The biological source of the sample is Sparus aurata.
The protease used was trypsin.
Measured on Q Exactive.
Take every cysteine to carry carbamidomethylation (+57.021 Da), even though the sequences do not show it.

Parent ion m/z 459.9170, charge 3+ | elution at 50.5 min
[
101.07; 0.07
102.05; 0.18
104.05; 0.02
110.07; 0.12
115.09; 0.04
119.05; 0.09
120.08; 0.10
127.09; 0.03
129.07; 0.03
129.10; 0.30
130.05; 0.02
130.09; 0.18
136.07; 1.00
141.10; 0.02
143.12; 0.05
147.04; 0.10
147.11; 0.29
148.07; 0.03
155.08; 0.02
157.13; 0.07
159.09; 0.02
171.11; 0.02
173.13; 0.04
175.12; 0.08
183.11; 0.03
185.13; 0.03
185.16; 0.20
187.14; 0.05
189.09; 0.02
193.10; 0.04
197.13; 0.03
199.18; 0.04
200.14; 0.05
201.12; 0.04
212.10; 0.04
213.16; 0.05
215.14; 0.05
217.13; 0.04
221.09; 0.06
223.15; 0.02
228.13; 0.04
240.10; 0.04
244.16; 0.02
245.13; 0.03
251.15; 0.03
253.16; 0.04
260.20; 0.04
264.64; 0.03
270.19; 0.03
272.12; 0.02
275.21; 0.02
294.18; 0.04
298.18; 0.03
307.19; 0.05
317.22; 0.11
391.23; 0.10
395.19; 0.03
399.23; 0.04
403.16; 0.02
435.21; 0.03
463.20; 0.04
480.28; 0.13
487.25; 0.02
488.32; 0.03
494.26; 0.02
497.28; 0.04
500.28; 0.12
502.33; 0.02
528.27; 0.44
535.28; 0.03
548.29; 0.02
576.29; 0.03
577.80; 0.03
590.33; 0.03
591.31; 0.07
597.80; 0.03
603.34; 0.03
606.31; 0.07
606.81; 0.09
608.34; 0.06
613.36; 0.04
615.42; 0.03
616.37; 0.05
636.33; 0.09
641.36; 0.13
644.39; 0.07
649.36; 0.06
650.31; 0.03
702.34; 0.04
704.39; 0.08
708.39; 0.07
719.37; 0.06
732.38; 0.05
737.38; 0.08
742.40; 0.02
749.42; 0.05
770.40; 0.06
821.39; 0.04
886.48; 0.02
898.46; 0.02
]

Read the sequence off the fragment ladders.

The precursor m/z of 459.9170 at charge 3+ translates to a neutral mass of 1376.729 Da.

Series: y; read from: C-terminus; start: water plus a proton (19.018):
y1 147.11: +128.09 = K
y2 260.20: +113.09 = L/I
y3 317.22: +57.02 = G
y4 480.28: +163.06 = Y
y5 608.34: +128.06 = Q
y6 737.38: +129.04 = E
From the final y ion to the whole peptide (MH+): 640.36 = an unread stretch

b series, read from the N-terminus, beginning at a proton (1.007):
b2 270.19: +269.18 = perhaps L/I + R (order unknown)
b3 399.23: +129.04 = E
b4 528.27: +129.04 = E
b5 641.36: +113.09 = L/I
b6 770.40: +129.04 = E
b7 898.46: +128.06 = Q

Sequence with mass gaps: (269.18 Da)EELEQYGLK. Each L may be isoleucine.

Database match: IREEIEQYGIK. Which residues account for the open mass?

269.18: IR, 269.185 by calculation
Total: 1376.730 Da calculated, 1376.729 Da from the precursor.

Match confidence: 99%
Labelled peaks: 136.07: immonium Y; 528.27: b4; 129.10: y1-H2O; 147.11: y1; 130.09: y1-NH3; 102.05: immonium E; 641.36: b5; 480.28: y4; 500.28: a4; 317.22: y3; 737.38: y6; 591.31: y5-NH3; 101.07: immonium Q; 221.09: internal YG; 608.34: y5; 770.40: b6; 719.37: y6-H2O; 143.12: internal GI-CO; 260.20: y2; 253.16: b2-NH3; 193.10: internal YG-CO; 399.23: b3; 613.36: a5; 264.64: b4²⁺; 270.19: b2; 127.09: b2-NH3²⁺; 742.40: a6; 898.46: b7; 171.11: internal GI